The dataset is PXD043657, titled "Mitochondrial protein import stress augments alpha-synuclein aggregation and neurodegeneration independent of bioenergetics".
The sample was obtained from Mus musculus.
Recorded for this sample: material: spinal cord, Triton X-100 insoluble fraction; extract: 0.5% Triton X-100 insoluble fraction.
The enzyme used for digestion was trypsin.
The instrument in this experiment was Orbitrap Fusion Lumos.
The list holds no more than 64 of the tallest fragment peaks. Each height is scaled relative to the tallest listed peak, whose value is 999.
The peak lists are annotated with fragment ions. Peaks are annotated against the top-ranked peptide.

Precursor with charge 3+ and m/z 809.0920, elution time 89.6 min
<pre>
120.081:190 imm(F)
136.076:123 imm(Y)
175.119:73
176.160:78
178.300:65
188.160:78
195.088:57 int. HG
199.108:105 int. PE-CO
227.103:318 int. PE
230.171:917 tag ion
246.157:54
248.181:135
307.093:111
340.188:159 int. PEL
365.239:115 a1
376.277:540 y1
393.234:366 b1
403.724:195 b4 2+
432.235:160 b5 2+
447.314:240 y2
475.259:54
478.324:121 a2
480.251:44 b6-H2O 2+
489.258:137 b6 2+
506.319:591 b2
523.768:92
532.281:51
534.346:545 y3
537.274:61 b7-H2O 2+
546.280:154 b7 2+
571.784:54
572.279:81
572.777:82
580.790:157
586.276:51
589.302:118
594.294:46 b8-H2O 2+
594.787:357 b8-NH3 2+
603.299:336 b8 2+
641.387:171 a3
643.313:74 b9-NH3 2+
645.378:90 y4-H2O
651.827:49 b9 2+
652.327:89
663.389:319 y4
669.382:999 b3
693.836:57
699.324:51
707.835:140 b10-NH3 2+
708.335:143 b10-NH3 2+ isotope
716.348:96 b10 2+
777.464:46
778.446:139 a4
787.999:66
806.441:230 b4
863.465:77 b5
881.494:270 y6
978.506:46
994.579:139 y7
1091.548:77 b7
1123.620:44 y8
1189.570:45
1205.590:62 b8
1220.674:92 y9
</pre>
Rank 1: (tmt)-YLYHGNNNPELAFESAK(tmt)
Confidence: firm, 99%
Chemical formula: C105[13C]8H167N25[15N]2O32
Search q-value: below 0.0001
Taxon: Mus musculus
Precursor neutral mass: 2424.254 Da